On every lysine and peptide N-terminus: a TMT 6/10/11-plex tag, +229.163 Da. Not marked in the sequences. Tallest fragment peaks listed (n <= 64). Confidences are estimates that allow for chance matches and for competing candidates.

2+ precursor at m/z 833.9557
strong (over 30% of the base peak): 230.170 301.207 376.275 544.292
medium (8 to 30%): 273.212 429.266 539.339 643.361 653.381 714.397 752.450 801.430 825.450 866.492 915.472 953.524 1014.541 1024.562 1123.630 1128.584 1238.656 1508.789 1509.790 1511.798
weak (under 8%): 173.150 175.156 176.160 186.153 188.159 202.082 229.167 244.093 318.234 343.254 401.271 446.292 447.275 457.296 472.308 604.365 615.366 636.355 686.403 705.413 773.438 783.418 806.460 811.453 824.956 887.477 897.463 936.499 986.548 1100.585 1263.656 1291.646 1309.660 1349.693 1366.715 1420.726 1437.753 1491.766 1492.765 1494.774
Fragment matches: internal SN at 202.082 | tag ion at 230.170 | internal QD at 244.093 | a1 at 273.212 | b1 at 301.207 | y1 at 376.275 | a2 at 401.271 | b2 at 429.266 | y2 at 539.339 | b3 at 544.292 | a4 at 615.366 | y3-17 at 636.355 | b4 at 643.361 | y3 at 653.381 | a5 at 686.403 | b5 at 714.397 | y4 at 752.450 | a6 at 773.438 | b6-18 at 783.418 | b6 at 801.430 | prec-18^2 at 824.956 | prec-17^2 at 825.450 | y5 at 866.492 | a7 at 887.477 | b7-18 at 897.463 | b7 at 915.472 | y6-17 at 936.499 | y6 at 953.524 | a8 at 986.548 | b8 at 1014.541 | y7 at 1024.562 | a9 at 1100.585 | y8 at 1123.630 | b9 at 1128.584 | y9 at 1238.656 | a10 at 1263.656 | b10 at 1291.646 | y10-17 at 1349.693 | y10 at 1366.715
Interpretation: AQDVASNVNYK, 99%
PTMs: only the fixed ones
Formula: C67[13C]8H121N17[15N]2O23
Theoretical neutral mass: 1665.9092 Da
Error: -7.4 ppm
Intensity explained: 80%
Backbone bonds with an ion: 10 of 10
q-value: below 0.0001
Protein: Nebulin (NEB, F6U1P4)
Residues whose order the peaks leave open: none

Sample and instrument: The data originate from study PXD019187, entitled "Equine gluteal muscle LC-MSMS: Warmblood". Taxonomy: Equus caballus. The study asks which molecular changes drive myofibrillar myopathy (MFM) in Warmblood horses. Gluteus medius biopsies from 5 MFM and 4 control Warmblood horses were profiled by TMT10 quantitative proteomics alongside a separate mRNA-seq dataset. Conditions of this sample: strain: Warmblood; material: gluteus medius muscle; mixed groups: myofibrillar myopathy and control horses in one TMT10 set; extract: RIPA buffer protein extract, tryptic peptides. Proteins were subjected to digestion with trypsin. MS instrument: Q Exactive HF.